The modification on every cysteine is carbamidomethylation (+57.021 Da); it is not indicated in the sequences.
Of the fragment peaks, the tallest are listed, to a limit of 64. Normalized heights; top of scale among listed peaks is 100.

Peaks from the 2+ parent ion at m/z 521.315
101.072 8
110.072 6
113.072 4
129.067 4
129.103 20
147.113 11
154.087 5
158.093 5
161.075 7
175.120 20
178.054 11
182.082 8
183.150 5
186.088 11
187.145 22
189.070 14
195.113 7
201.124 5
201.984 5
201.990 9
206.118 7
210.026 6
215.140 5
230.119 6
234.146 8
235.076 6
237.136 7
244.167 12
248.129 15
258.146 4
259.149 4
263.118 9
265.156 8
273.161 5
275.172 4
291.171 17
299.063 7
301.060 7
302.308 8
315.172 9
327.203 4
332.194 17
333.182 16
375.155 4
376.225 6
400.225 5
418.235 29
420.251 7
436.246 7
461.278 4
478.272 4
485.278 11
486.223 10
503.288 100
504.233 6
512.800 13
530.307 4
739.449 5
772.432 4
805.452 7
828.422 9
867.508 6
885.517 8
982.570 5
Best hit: RLLEQVQR
Probability: 90%
Mods: none; Calculated mass: 1040.6091 Da; Backbone bonds with an ion: 5 of 7; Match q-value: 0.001; Species: Bos taurus; Order taken from the database: L3-E4, Q5-V6
Annotated peaks:
101.072,immonium Q
158.093,y(1)-NH3
175.120,y(1)
512.800,precursor-NH3^2+
530.307,y(4)
739.449,b(6)
772.432,y(6)
867.508,b(7)
885.517,y(7)

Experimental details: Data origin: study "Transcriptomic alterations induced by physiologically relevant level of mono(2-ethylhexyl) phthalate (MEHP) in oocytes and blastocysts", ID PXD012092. Sample: Bos taurus. The sample: material: in vitro matured oocytes (pool of 200). For digestion, trypsin was used. Instrument for these spectra: Q Exactive.